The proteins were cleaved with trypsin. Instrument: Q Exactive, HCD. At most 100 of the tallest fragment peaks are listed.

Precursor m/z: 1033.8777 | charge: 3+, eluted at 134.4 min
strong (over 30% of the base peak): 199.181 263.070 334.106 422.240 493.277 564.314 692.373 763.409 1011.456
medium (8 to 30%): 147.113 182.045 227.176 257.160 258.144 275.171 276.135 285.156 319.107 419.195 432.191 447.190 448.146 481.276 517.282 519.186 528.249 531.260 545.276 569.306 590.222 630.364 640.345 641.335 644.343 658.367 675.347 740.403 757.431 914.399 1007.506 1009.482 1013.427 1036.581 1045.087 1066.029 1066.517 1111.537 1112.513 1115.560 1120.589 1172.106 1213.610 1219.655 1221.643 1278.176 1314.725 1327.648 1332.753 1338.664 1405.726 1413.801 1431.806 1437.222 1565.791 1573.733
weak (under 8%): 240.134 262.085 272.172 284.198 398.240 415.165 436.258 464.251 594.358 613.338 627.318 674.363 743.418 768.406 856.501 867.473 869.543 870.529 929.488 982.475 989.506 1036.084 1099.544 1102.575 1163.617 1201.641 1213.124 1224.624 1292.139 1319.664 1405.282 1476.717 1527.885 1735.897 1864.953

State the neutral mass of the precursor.
Mass (neutral) 3098.611 Da, computed as (m/z − 1.00728) × 3.

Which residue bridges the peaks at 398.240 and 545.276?
Gap 147.036: methionine (M) with oxidation, residue mass 147.035.

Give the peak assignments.
y9 at 1011.456, y4 at 493.277, y5 at 564.314, y3 at 422.240, y6 at 692.373, a2 at 199.181, y7 at 763.409, int(GNM[+15.9949]) at 319.107, b2 at 227.176, y22++ at 1221.643, b5 at 545.276, y21++ at 1172.106, y2 at 275.171, b5-NH3 at 528.249, int(LGNM[+15.9949]) at 432.191, y6-NH3 at 675.347, y2-NH3 at 258.144, b6-NH3 at 641.335, y2-H2O at 257.160, y10 at 1112.513, y20++ at 1115.560, int(FQ) at 276.135, b13 at 1413.801, y23++ at 1278.176, b7 at 757.431, int(PC[+47.9847]AQA) at 519.186, b19-NH3++ at 1036.581, y18++ at 1009.482, y1 at 147.113, b12-NH3++ at 630.364, y8 at 914.399, b7-NH3 at 740.403, b19++ at 1045.087, b6-H2O at 640.345, b5-CH4SO at 481.276, y26++ at 1437.222, int(LGN) at 285.156, int(PC[+47.9847]AQAA) at 590.222, a5 at 517.282, y19++ at 1066.029, y14 at 1573.733, b4 at 398.240, b19-H2O++ at 1036.084, b16++ at 856.501, y22-NH3++ at 1213.124, b3 at 284.198, int(NM[+15.9949]) at 262.085, b6-CH4SO at 594.358

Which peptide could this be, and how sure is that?
LLGNM[+15.9949]IVIVLGHHLGKEFTPC[+47.9847]AQAAFQK
Certainty: 90%

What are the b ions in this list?
b2, b3, b4, b5, b7, b13, b16 and b19.

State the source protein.
Hemoglobin subunit beta-2 (P11517), residues 106 to 133; number of other genes with the same peptide: 1.

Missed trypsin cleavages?
The chain stayed uncut after K16, which makes 1.

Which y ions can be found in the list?
y1, y2, y3, y4, y5, y6, y7, y8, y9, y10, y14, y18, y19, y20, y21, y22, y23 and y26.